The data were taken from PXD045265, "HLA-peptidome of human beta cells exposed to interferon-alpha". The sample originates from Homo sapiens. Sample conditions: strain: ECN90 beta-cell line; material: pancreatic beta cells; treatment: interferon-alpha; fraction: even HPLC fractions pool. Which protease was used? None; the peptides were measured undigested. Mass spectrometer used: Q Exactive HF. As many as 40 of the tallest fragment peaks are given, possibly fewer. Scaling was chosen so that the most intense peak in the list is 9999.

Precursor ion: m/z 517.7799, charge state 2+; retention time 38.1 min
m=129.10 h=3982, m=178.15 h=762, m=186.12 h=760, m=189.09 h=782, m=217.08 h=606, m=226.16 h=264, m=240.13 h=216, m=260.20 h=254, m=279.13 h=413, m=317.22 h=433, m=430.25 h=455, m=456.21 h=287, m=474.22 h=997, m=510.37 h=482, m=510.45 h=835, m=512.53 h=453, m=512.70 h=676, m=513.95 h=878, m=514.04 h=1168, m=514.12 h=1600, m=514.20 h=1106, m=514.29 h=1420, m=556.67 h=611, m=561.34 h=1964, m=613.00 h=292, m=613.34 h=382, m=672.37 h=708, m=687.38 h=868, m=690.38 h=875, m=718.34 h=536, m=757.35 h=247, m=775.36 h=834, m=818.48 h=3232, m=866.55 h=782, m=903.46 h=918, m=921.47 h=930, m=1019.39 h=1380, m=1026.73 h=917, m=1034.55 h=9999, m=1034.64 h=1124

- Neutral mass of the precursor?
  1033.545 Da; that is (m/z − 1.00728) times 2.

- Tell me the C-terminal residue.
  L/I = leucine or isoleucine.

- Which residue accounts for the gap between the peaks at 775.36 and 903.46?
  A difference of 128.10 is observed; it matches lysine (K), residue mass 128.09.

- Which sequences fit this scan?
  SEKEPFGKL
Posterior probability: 99%

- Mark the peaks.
  1034.55 p, 818.48 y7, 561.34 y5, 474.22 b4, 903.46 b8, 690.38 y6, 775.36 b7, 189.09 a2, 672.37 y6-18, 217.08 b2, 718.34 b6, 430.25 internal PFGK, 317.22 y3, 456.21 b4-18, 260.20 y2, 757.35 b7-18

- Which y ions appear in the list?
  y2, y3, y5, y6 and y7.

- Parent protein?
  Lysine-specific demethylase RSBN1L (RSBN1L, Q6PCB5), residues 21 to 29.

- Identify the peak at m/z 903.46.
  m/z 903.46 corresponds to b8, i.e. the first 8 residues (SEKEPFGK), charge 1+.